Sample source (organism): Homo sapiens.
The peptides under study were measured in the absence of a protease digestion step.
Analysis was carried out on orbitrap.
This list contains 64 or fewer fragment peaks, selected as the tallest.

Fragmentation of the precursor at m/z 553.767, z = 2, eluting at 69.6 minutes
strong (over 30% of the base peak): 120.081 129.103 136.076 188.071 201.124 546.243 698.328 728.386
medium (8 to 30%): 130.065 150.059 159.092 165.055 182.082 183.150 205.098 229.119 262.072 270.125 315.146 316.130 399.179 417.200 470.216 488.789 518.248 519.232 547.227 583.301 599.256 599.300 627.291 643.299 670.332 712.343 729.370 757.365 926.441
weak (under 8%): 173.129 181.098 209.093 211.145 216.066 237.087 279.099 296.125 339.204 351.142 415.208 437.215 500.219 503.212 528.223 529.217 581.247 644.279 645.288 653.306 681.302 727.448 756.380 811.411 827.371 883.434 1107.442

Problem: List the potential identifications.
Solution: VEFNHAINY
P(correct): 99%

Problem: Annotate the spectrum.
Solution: 136.076: immonium Y; 120.081: immonium F; 201.124: a2; 698.328: b6; 182.082: y1; 399.179: int FNH; 627.291: b5; 470.216: int FNHA; 229.119: b2; 670.332: a6; 599.300: a5; 279.099: y2-NH3; 811.411: b7; 296.125: y2; 681.302: b6-NH3; 528.223: int EFNH